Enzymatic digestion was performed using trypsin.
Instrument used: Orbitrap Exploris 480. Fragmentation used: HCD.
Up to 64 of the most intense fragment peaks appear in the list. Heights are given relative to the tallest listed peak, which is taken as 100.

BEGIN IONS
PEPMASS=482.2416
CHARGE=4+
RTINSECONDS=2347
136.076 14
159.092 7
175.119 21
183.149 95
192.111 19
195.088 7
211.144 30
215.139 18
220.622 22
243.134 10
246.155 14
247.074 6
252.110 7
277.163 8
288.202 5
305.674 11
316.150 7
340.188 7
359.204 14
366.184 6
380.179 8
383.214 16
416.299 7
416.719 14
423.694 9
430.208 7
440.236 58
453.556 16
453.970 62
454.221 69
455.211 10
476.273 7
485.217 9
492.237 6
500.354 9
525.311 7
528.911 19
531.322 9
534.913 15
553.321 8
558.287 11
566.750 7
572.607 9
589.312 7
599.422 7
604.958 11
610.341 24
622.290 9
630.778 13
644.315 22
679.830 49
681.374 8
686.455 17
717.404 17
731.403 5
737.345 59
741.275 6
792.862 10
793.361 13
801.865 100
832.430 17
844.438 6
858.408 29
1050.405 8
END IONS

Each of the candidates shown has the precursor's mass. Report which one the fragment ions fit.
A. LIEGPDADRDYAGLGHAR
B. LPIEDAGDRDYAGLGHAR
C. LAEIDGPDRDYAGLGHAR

The answer is B.

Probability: 99%
Peak assignments: y15^2 (801.865); a2 (183.149); y17^4 13C (454.221); y17^4 (453.970); y14^2 (737.345); y4 (440.236); y13^2 (679.830); b2 (211.144); y16^2 (858.408); y6 (610.341); y4^2 (220.622); y12^2 (644.315); y1 (175.119); y3^2 (192.111); internal-IE-28 (215.139); y13^3 (453.556); y3 (383.214); y15^3 (534.913); Y immonium (136.076); y2 (246.155); y15-18^2 13C (793.361); y6^2 (305.674); y17^3 (604.958); y10^2 (558.287); y15-18^2 (792.862); internal-PIED (455.211); internal-IE (243.134); y16^3 (572.607); y7 (681.374); y5^2 (277.163); y5 (553.321); internal-GH (195.088); internal-PIE (340.188); y8 (844.438); y3-17 (366.184)